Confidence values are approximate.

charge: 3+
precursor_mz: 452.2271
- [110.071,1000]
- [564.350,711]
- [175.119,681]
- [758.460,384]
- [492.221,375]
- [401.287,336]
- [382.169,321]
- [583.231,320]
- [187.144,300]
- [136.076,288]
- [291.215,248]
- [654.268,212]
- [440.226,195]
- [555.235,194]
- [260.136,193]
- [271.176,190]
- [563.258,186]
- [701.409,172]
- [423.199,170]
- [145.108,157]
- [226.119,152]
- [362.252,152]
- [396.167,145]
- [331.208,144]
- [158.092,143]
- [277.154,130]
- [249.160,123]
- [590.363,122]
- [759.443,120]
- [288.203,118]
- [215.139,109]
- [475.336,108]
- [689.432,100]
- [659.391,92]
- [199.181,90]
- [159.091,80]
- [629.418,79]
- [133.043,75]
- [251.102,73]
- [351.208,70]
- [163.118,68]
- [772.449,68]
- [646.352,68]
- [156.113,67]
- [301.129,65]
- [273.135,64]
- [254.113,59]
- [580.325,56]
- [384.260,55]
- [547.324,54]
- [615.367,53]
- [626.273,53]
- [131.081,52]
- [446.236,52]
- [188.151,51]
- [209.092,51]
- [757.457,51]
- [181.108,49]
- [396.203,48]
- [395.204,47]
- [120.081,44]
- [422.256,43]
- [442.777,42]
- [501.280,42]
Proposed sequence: [iTRAQ4plex]-DYC[Carbamidomethyl]AHYLIR
Confidence: firm
Also possible: none
Mods: an iTRAQ 4-plex tag on the N-terminus and carbamidomethylation on C3
Formula: C58[13C]3H91N16[15N]O16S
Precursor mass error: -2.0 ppm
Intensity explained: 57%
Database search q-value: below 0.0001
Protein match: NADH dehydrogenase [ubiquinone] 1 beta subcomplex subunit 7 (Ndufb7, Q9CR61)
Residues: 57-65
Species: Mus musculus
Measured neutral mass: 1353.659 Da
Explained peaks: immonium H 110.071, immonium C(cam) 133.043, immonium Y 136.076, whole tag 145.108, y1-NH3 158.092, y1 175.119, internal YL-CO 249.160, b1 260.136, y2-NH3 271.176, internal HY-CO 273.135, internal YL 277.154, y2 288.203, internal HY 301.129, y5^2 351.208, y3-NH3 384.260, a2 395.204, b5^2 396.167, y3 401.287, b2 423.199, y4-NH3 547.324, a3 555.235, y4 564.350, b3 583.231, a4 626.273, b4 654.268, y5 701.409, y6 772.449

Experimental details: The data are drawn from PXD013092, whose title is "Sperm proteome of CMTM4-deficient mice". Biological source: Mus musculus. Sample details: material: sperm; itraq mix: Cmtm4 knockout and wild type. The digestion used trypsin. The instrument was Q Exactive.